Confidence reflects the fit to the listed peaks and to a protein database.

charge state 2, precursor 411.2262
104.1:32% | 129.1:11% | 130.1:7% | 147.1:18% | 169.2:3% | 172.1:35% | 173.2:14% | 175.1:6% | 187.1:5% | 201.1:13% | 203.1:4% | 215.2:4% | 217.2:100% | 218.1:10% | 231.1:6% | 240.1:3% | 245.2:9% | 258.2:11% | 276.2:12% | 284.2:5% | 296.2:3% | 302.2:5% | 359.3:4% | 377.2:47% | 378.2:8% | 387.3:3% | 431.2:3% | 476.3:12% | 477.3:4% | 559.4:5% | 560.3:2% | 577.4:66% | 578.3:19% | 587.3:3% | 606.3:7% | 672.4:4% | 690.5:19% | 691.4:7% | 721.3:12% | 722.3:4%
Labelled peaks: 147.1 [y1 +K]; 276.2 [y2 +E]; 377.2 [y3 +T]; 476.3 [y4 +V]; 577.4 [y5 +T]; 690.5 [y6 +I]; 245.2 [b2 +MI]; 129.1 [y1-H2O]; 258.2 [y2-H2O]; 359.3 [y3-H2O]; 559.4 [y5-H2O]; 672.4 [y6-H2O]; 217.2 [a2]; 378.2 [y3 13C]; 477.3 [y4 13C]; 578.3 [y5 13C]; 691.4 [y6 13C]
Call: MITVTEK (99%)
Modifications: none
Elemental formula: C35H64N8O12S
Mass error: +1.7 ppm
Intensity explained: 65%
Cleavages seen: 6 of 6
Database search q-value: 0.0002
Source protein: Iron-sulfur cluster assembly accessory protein (Nmar_1303, A9A2G0)
Location: 9-15
Organism: Nitrosopumilus maritimus
Observed mass: 820.438 Da
Order not shown by the fragments: none

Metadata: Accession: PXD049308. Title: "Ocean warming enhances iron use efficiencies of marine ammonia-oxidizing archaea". Sample species: Nitrosopumilus maritimus SCM1. Conditions of this sample: strain: SCM1; material: whole cells; medium: trace metal clean medium with 1 mM ammonia. Protease for the digest: trypsin. Tandem mass spectra were obtained on Orbitrap Fusion. The fragment scans are low resolution (about ±0.5 m/z).